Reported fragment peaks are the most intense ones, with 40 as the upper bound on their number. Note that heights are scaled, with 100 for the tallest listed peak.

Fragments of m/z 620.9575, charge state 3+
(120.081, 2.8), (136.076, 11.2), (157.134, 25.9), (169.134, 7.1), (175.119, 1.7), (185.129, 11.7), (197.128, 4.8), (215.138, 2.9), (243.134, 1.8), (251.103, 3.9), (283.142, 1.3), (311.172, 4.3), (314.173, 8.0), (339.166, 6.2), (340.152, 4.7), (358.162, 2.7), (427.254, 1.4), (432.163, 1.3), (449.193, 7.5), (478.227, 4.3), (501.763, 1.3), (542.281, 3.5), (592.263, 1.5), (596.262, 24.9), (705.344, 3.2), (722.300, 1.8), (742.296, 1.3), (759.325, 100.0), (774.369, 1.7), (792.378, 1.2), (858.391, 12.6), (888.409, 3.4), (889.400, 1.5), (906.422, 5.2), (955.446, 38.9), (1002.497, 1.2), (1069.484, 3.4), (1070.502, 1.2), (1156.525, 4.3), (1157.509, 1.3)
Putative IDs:
#1 AIELDYSNPVYFC[+57.0215]NR, probability 99%
Modified residues: carbamidomethylation on C13
Molecular formula: C83H121N21O26S
Theoretical neutral mass: 1859.8512 Da
Precursor error: -0.3 ppm
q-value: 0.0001
Species: Trichoplusia ni
Measured neutral mass: 1859.851 Da
Residues whose order the peaks leave open: A1-I2, C13-N14
Annotation:
120.081 → immonium F
136.076 → immonium Y
157.134 → a2
169.134 → internal PV-CO
175.119 → y1
185.129 → b2
197.128 → internal PV
215.138 → internal IE-CO
243.134 → internal IE
251.103 → internal YS
311.172 → internal NPV
314.173 → b3
340.152 → internal ELD-H2O
358.162 → internal ELD
427.254 → b4
432.163 → y3-NH3
449.193 → y3
478.227 → y7^2
542.281 → b5
596.262 → y4
705.344 → b6
742.296 → y5-NH3
759.325 → y5
774.369 → b7-H2O
792.378 → b7
858.391 → y6
888.409 → b8-H2O
889.400 → b8-NH3
906.422 → b8
955.446 → y7
1069.484 → y8
1156.525 → y9

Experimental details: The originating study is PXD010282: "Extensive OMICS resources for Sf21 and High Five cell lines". Organisms in this study: Spodoptera frugiperda and Trichoplusia ni. Experimental condition: strain: High Five; material: cells; extract: tryptic peptides, high pH reversed-phase prefractionated; method: MaxQuant Andromeda peak list, HCD FTMS. Proteolysis: trypsin. Processing: isotope clusters collapsed and converted to charge 1; other peaks left as measured.